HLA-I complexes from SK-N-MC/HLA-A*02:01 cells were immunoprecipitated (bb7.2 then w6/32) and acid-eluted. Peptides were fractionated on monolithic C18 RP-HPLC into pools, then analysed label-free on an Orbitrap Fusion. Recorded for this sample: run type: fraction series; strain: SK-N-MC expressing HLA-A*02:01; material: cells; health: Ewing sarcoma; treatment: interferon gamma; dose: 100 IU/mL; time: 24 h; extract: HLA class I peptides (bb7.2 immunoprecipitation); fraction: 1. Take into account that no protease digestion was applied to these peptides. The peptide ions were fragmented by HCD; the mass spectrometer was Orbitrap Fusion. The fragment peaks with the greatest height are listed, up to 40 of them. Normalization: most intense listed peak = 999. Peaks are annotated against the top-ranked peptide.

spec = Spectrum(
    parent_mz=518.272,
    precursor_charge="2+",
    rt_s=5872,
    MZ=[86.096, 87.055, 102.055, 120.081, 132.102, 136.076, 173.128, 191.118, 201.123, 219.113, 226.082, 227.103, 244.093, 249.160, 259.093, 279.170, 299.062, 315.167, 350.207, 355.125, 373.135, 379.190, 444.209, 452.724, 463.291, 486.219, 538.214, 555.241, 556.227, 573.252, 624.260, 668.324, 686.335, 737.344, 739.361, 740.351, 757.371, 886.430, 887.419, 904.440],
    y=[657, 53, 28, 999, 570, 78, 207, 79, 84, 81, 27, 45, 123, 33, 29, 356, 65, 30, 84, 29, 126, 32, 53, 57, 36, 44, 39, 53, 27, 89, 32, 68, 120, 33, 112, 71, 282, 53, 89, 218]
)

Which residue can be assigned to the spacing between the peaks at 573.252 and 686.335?
A gap of 113.083 fits leucine or isoleucine (L/I), residue mass 113.084.

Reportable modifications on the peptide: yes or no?
None to report.

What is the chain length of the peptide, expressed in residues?
9 residues.

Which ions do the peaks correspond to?
mz,ion
86.096,immonium L/I
87.055,immonium N
102.055,immonium E
120.081,immonium F
132.102,y1
173.128,a2
191.118,internal AF-CO
201.123,b2
219.113,internal AF
226.082,internal NE-H2O
244.093,internal NE
259.093,internal EE
279.170,y2
315.167,b3
350.207,y3
355.125,internal NEE-H2O
373.135,internal NEE
444.209,b4
463.291,y4
486.219,internal LNEE
555.241,b5-H2O
556.227,b5-NH3
573.252,b5
668.324,b6-H2O
686.335,b6
739.361,b7-H2O
740.351,b7-NH3
757.371,b7
886.430,b8-H2O
887.419,b8-NH3
904.440,b8

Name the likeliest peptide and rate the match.
SLNEEIAFL
ID confidence: 98%